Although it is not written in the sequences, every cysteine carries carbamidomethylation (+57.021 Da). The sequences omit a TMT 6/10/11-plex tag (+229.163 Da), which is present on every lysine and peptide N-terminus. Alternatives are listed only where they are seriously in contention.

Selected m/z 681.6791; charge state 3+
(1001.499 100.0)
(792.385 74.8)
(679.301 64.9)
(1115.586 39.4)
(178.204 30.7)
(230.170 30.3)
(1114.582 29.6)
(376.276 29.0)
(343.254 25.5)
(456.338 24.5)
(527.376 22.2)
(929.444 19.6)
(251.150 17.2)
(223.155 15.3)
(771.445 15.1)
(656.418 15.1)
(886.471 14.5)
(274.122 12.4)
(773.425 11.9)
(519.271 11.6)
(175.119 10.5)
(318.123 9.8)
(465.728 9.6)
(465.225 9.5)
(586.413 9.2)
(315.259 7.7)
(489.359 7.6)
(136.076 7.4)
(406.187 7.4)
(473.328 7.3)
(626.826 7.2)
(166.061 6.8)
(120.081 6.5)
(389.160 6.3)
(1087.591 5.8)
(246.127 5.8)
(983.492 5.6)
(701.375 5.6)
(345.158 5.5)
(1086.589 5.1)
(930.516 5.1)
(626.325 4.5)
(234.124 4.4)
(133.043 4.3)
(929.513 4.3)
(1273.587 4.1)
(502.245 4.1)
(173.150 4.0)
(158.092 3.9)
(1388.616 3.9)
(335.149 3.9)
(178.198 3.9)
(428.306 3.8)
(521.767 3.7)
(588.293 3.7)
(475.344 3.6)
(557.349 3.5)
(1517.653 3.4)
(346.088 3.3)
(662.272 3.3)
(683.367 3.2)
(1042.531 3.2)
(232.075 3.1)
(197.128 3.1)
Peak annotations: y1 +R 175.119, y2 +C 335.149, y3 +A 406.187, y4 +L 519.271, y5 +C 679.301, y6 +L 792.385, y7 +H 929.444, y7^2 465.225, y8 +L 1042.531, y8^2 521.767, b1 +L 343.254, b2 +L 456.338, b3 +A 527.376, b4 +E 656.418, b5 +D 771.445, b6 +D 886.471, b7 +D 1001.499, b8 +L 1114.582, b9^2 +H 626.325, y1-17 158.092, y2-17 318.123, y3-17 389.160, y4-17 502.245, y5-17 662.272, b7-18 983.492, a1 315.259, a8 1086.589, int. LH-28 223.155, int. AC 232.075, int. LC-28 246.127, int. LH 251.150, int. LC 274.122, int. CLA 345.158, int. DDD 346.088, imm C(cam) 133.043, intact tag 230.170, y7^2 M+1 465.728, a8 M+1 1087.591, b8 M+1 1115.586
Call: LLAEDDDLHLCLACR (confidence 99%)
Elemental formula: C83[13C]4H144N23[15N]O28S2 | Cleavages seen: 14 of 14 | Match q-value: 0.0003

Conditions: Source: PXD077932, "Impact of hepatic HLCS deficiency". The analysed material came from Mus musculus. Cleaved with trypsin. Setup: Orbitrap Fusion Lumos, HCD.